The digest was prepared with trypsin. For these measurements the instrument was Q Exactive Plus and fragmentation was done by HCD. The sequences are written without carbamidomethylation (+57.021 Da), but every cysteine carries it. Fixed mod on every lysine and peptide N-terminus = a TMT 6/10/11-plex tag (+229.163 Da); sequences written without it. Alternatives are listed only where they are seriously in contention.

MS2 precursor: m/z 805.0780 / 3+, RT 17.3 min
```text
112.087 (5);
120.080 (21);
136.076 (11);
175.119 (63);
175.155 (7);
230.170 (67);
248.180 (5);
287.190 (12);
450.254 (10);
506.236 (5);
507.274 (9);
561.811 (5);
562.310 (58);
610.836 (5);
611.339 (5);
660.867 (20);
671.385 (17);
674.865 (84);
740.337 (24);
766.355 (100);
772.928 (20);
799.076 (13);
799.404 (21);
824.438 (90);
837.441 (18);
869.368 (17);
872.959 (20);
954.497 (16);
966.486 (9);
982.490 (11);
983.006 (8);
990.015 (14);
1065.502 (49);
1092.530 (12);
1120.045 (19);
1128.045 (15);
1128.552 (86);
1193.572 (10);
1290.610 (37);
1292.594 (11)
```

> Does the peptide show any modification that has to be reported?
No, none to report.

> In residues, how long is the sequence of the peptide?
It contains 18 residues.

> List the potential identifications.
GYGGSDKPQPVEAYAMER
Match confidence: confident
Competing matches: nothing close

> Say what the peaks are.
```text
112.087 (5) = immonium R-NH3;
120.080 (21) = ?;
136.076 (11) = immonium Y;
175.119 (63) = y1;
175.155 (7) = ?;
230.170 (67) = intact tag;
248.180 (5) = ?;
287.190 (12) = b1;
450.254 (10) = b2;
506.236 (5) = y4;
507.274 (9) = b3;
561.811 (5) = ?;
562.310 (58) = b7^2;
610.836 (5) = b8^2;
611.339 (5) = b8^2 M+1;
660.867 (20) = ?;
671.385 (17) = ?;
674.865 (84) = b9^2;
740.337 (24) = y6;
766.355 (100) = b6;
772.928 (20) = b11^2;
799.076 (13) = precursor-H2O^3;
799.404 (21) = precursor-NH3^3;
824.438 (90) = y12^2;
837.441 (18) = b12^2;
869.368 (17) = ?;
872.959 (20) = b13^2;
954.497 (16) = b14^2;
966.486 (9) = ?;
982.490 (11) = y16^2;
983.006 (8) = ?;
990.015 (14) = b15^2;
1065.502 (49) = y9;
1092.530 (12) = ?;
1120.045 (19) = b17^2;
1128.045 (15) = ?;
1128.552 (86) = ?;
1193.572 (10) = ?;
1290.610 (37) = y11;
1292.594 (11) = ?
```

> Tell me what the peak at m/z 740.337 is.
The ion at m/z 740.337 is y6, corresponding to the last 6 residues (AYAMER), charge 1+.